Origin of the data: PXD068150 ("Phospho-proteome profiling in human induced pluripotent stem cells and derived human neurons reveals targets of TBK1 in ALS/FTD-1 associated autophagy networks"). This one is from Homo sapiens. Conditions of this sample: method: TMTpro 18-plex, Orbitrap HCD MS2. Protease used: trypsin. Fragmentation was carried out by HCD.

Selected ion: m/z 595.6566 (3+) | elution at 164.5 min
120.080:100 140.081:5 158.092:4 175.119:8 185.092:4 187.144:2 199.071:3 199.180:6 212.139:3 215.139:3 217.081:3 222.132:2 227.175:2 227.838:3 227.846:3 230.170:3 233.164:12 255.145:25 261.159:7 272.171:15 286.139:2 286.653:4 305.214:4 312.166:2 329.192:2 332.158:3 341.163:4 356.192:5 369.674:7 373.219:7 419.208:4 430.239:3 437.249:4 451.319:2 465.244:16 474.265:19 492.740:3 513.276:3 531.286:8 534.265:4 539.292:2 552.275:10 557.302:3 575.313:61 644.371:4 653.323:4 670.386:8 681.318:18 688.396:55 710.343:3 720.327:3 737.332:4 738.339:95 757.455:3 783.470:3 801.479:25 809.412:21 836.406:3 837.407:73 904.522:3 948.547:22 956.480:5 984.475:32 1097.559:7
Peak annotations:
| m/z | ion |
|---|---|
| 120.08 | immonium F |
| 158.09 | y1-NH3 |
| 175.12 | y1 |
| 187.14 | int(LT-CO) |
| 199.07 | int(SE-H2O) |
| 199.18 | int(LL-CO) |
| 215.14 | int(LT) |
| 217.08 | int(SE) |
| 227.18 | int(LL) |
| 233.16 | int(FL-CO) |
| 255.15 | y2-NH3 |
| 261.16 | int(FL) |
| 272.17 | y2 |
| 286.14 | int(EGV) |
| 305.21 | tag ion |
| 356.19 | y3-NH3 |
| 373.22 | y3 |
| 437.25 | a1 |
| 465.24 | b1 |
| 474.27 | y4 |
| 534.27 | b2-H2O |
| 552.28 | b2 |
| 557.30 | y5-H2O |
| 575.31 | y5 |
| 653.32 | a3 |
| 670.39 | y6-H2O |
| 681.32 | b3 |
| 688.40 | y6 |
| 710.34 | a4 |
| 720.33 | b4-H2O |
| 738.34 | b4 |
| 783.47 | y7-H2O |
| 801.48 | y7 |
| 809.41 | a5 |
| 837.41 | b5 |
| 948.55 | y8 |
| 956.48 | a6 |
| 984.48 | b6 |
| 1097.56 | b7 |
Plausible peptides:
1) [+304.2071]-C[+57.0215]SEGVFLLTTTPR (high, 99%)
PTMs: a TMTpro tag on the N-terminus and carbamidomethylation on C1 | Formula: C72[13C]7H130N18[15N]2O24S | Theoretical neutral mass: 1783.9463 Da | Precursor mass error: +0.9 ppm | Bonds covered: 12 of 12 | Taxon: Homo sapiens | Stretches of unproven order: none